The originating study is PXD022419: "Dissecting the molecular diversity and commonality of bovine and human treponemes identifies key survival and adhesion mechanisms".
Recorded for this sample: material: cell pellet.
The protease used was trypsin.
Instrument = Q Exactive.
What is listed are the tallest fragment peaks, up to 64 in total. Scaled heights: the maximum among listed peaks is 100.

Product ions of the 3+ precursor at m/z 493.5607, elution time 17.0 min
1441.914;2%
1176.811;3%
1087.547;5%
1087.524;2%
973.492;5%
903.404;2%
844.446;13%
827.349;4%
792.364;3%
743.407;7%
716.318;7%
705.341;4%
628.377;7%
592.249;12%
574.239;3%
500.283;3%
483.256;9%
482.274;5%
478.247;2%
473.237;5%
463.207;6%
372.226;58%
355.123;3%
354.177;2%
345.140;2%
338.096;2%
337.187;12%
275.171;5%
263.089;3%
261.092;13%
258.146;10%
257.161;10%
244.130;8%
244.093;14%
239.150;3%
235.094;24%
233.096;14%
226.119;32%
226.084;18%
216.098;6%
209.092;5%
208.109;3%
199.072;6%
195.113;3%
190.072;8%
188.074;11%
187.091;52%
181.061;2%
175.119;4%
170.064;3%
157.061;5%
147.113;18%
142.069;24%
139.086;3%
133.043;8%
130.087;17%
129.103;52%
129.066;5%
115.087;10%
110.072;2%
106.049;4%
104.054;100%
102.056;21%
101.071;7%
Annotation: 101.071 is Imm-Q, 102.056 is Imm-E, 104.054 is Imm-M, 129.103 is y1-H2O, 130.087 is y1-NH3, 147.113 is y1, 235.094 is a2, 257.161 is y2-H2O, 258.146 is y2-NH3, 263.089 is b2, 275.171 is y2, 345.140 is internal NET, 354.177 is internal QPQ, 372.226 is y3, 473.237 is internal TDKQ, 478.247 is y8-H2O 2+, 482.274 is y4-H2O, 483.256 is y4-NH3, 500.283 is y4, 628.377 is y5, 743.407 is y6, 844.446 is y7, 973.492 is y8, 1087.547 is y9
Sequence: MMENETDKQPQK - 0.99
Modifications: none | Molecular formula: C59H99N17O23S2 | Error: +4.2 ppm | Matched intensity: 54% | Precursor neutral mass: 1477.660 Da | Residues whose order the peaks leave open: none